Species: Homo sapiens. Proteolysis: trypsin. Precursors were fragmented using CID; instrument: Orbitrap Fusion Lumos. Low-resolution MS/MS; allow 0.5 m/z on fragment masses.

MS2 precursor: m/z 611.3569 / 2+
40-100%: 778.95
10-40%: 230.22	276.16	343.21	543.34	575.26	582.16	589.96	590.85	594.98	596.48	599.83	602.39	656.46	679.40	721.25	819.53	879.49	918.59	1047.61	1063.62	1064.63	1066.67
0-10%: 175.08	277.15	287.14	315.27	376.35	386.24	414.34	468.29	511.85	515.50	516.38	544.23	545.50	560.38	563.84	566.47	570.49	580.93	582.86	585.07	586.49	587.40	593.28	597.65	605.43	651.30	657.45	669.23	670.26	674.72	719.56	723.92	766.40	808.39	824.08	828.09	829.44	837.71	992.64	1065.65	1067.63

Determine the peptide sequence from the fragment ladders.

The uncharged mass of the precursor at m/z 611.3569 (2+) is 1220.699 Da.

y series, C-terminal residue first, counted from water plus a proton (19.018):
y1 175.08: +156.06 = R
y 679.40: +504.32 = possibly F + K(+229.16), or K(+229.16) + M(+15.99)
y 808.39: +128.99 = E
y 879.49: +71.10 = A
What is left from the last y ion to MH+: 342.22 = L/I with the terminal +229.16

The b series is read from the N-terminus and starts from a proton (1.007):
b1 343.21: +342.20 = L/I with the terminal +229.16
b2 414.34: +71.13 = A
b3 543.34: +129.00 = E
b4 656.46: +113.12 = L/I
b5 819.53: +163.07 = Y
b6 918.59: +99.06 = V
b7 1047.61: +129.02 = E
Gap between the last b ion and the whole peptide (MH+, less water): 156.09 = R

Assigned peptide [TMT6plex]-LAELYVER, theoretical mass 1220.697 Da. Telling L from I takes more than these masses.

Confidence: almost certain
Marked peaks: {"y(1)": 175.08, "y(2)-NH3": 287.14, "a(1)": 315.27, "b(1)": 343.21, "b(2)": 414.34, "a(3)": 515.50, "b(3)": 543.34, "b(3) iso1": 544.23, "prec-H2O²⁺": 602.39, "b(4)": 656.46, "b(4) iso1": 657.45, "y(5)": 679.40, "y(6)": 808.39, "b(5)": 819.53, "y(7)": 879.49, "b(6)": 918.59, "b(7)": 1047.61}